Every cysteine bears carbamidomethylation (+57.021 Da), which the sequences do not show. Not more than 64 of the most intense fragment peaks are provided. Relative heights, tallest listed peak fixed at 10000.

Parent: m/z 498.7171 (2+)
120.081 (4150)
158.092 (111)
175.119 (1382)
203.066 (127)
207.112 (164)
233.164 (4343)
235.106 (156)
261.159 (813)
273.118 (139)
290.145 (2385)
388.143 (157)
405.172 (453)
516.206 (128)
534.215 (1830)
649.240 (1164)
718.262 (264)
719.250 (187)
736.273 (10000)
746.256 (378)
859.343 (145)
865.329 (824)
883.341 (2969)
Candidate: LFSDEDDR (prob. 99%)
Formula: C41H61N11O18
Error: +0.0 ppm
Backbone bonds with an ion: 7 of 7
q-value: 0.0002
Measured neutral mass: 995.420 Da
Residues the ladder does not order: none
Interpreted peaks: 120.081 (imm F) | 158.092 (y1-NH3) | 175.119 (y1) | 203.066 (int. SD) | 207.112 (int. FS-CO) | 233.164 (a2) | 235.106 (int. FS) | 261.159 (b2) | 273.118 (y2-NH3) | 290.145 (y2) | 388.143 (y3-NH3) | 405.172 (y3) | 516.206 (y4-H2O) | 534.215 (y4) | 649.240 (y5) | 718.262 (y6-H2O) | 719.250 (y6-NH3) | 736.273 (y6) | 865.329 (y7-H2O) | 883.341 (y7)

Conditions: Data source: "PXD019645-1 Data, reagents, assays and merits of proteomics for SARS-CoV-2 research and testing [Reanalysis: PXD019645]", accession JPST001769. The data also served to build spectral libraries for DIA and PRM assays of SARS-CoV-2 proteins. Proteins were cut into peptides with trypsin. Spectra were acquired on Orbitrap Fusion Lumos.